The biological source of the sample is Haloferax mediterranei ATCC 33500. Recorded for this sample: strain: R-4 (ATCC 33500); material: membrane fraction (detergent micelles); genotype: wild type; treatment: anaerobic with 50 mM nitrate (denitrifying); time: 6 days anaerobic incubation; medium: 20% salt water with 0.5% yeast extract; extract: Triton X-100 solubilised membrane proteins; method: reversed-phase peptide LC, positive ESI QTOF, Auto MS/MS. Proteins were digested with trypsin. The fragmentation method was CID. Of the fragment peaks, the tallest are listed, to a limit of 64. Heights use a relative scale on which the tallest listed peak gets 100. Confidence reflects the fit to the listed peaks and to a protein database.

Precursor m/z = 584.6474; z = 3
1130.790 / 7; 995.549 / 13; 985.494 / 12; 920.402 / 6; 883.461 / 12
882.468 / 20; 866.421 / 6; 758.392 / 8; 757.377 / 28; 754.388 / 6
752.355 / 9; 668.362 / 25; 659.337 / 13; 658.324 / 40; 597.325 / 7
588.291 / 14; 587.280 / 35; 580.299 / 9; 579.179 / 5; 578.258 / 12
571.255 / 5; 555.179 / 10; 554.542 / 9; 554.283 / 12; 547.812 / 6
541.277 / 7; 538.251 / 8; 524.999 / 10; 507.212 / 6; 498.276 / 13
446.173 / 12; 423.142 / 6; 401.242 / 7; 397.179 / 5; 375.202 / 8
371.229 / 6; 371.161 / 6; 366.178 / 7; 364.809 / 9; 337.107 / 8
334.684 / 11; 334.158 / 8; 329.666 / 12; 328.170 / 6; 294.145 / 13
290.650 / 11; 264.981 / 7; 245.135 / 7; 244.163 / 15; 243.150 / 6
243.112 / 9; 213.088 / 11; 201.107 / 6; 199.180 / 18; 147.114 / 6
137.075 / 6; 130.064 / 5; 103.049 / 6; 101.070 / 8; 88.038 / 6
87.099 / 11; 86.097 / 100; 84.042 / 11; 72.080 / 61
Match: LIQNQAVDIVAPDMPK
Conf.: 0.99
PTMs: none
Error: -4.8 ppm
Protein: Gluconate dehydratase (gnaD, I3R4V0)
Protein positions: 294-309
Organism: Haloferax mediterranei
Precursor neutral mass: 1750.920 Da
Order not fixed by the main ion series: L1-Q5, P12-D13
Peak labels: Imm-L/I = 86.097 | Imm-V = 72.080 | y6 = 658.324 | y5 = 587.280 | y7 = 757.377 | b6 = 668.362 | b8 = 882.468 | a2 = 199.180 | y2 = 244.163 | b9 = 995.549 | y5^2 = 294.145 | y9 = 985.494 | y6^2 = 329.666 | Imm-L/I+i = 87.099 | Imm-Q-NH3 = 84.042 | b5-NH3 = 580.299 | y3 = 375.202 | Imm-Q = 101.070 | b5 = 597.325 | Imm-D = 88.038 | y1 = 147.114 | y14-H2O^2 = 754.388